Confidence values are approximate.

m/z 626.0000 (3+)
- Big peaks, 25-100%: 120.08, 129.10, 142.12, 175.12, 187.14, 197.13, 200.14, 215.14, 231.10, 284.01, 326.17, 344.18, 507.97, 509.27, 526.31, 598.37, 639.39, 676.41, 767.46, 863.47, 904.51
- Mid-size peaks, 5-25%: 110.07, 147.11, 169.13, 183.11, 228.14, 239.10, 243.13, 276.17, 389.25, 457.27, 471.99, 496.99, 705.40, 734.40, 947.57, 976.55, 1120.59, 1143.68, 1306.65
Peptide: LTELLGESEHQLHLTR
Match confidence: 90%
PTMs: none
Calculated monoisotopic mass: 1874.9850 Da
Mass error: -3.6 ppm
Matched intensity: 46%
Backbone bonds with an ion: 12 of 15
Protein match: Serologically defined colon cancer antigen 8 (SDCCAG8, Q86SQ7)
Protein's organism: Homo sapiens
Observed mass: 1874.978 Da
Order not fixed by the main ion series: L1-T2, G6-E7, S8-E9
Fragment assignments: 175.12 [y(1)], 276.17 [y(2)], 389.25 [y(3)], 526.31 [y(4)], 639.39 [y(5)], 767.46 [y(6)], 904.51 [y(7)], 1120.59 [y(9)], 1306.65 [y(11)], 215.14 [b(2)], 344.18 [b(3)], 457.27 [b(4)], 197.13 [b(2)-H2O], 326.17 [b(3)-H2O], 187.14 [a(2)], 231.10 [TE internal], 243.13 [EL internal], 110.07 [imm(H)]

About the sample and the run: Derived from Homo sapiens. Sample conditions: strain: HEK293T; material: cells; method: Q Exactive, data-dependent MS/MS. The protein sample was treated with trypsin for digestion. MS2 fragmentation method: HCD.